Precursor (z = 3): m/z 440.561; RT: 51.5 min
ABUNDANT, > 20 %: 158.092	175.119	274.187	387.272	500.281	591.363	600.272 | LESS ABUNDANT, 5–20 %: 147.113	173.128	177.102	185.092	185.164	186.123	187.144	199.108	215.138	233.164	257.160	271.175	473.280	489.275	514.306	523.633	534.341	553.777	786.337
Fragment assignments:
- y1, 175.119
- y2, 274.187
- y3, 387.272
- y4, 534.341
- y5, 591.363
- y9++, 553.777
- b5, 600.272
- b7, 786.337
- y1-NH3, 158.092
- y2-NH3, 257.160
- b3-NH3++, 177.102
- a2, 186.123
Proposed peptides:
* NVRDDEGFIVR (0.99)
Elemental formula: C56H90N18O19
Monoisotopic mass: 1318.6630 Da
Measured neutral mass: 1318.661 Da

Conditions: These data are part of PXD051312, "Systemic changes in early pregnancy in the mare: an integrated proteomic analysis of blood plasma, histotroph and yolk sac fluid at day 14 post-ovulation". The sample is from Equus caballus. The protease here was trypsin. These are HCD spectra.